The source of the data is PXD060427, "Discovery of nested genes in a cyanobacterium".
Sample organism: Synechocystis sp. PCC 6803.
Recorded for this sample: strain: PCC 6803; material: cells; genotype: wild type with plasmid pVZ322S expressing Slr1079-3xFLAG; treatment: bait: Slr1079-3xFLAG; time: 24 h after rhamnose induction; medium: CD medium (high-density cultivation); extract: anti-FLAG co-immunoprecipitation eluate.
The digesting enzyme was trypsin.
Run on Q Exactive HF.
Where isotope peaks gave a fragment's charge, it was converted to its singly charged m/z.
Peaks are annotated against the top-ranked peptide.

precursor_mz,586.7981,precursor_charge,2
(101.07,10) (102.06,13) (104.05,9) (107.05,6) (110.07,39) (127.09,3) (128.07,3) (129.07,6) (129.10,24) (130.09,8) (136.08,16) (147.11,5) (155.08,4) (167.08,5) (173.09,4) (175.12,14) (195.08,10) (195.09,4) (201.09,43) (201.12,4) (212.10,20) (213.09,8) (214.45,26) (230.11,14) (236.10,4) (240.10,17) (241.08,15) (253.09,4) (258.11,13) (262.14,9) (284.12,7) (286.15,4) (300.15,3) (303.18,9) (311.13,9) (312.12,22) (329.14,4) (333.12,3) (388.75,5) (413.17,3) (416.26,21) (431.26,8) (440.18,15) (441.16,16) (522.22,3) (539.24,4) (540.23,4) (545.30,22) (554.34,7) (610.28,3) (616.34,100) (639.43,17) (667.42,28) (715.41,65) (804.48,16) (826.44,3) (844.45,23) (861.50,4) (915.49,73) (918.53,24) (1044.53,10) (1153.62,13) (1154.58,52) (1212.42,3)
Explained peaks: 175.12 is y1 +R; 303.18 is y2 +Q; 416.26 is y3 +I; 545.30 is y4 +E; 616.34 is y5 +A; 715.41 is y6 +V; 844.45 is y7 +E; 915.49 is y8 +A; 1044.53 is y9 +E; 258.11 is b2 +QE; 329.14 is b3 +A; 286.15 is y2-NH3; 826.44 is y7-H2O; 240.10 is b2-H2O; 241.08 is b2-NH3; 311.13 is b3-H2O; 312.12 is b3-NH3; 440.18 is b4-H2O; 441.16 is b4-NH3; 539.24 is b5-H2O; 540.23 is b5-NH3; 610.28 is b6-H2O; 101.07 is a1; 230.11 is a2; 173.09 is internal EA-CO; 201.09 is internal EA; 300.15 is internal AEV; 102.06 is Imm-E
Rank 1: QEAEVAEIQR
Assignment confidence: 99%
PTMs: none
Elemental formula: C48H81N15O19
Theoretical neutral mass: 1171.5833 Da
Precursor error: -1.4 ppm
Intensity explained: 57%
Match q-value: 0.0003
Protein: Flotillin family inner membrane protein sll1021 (sll1021, P72929)
Residues whose order the peaks leave open: none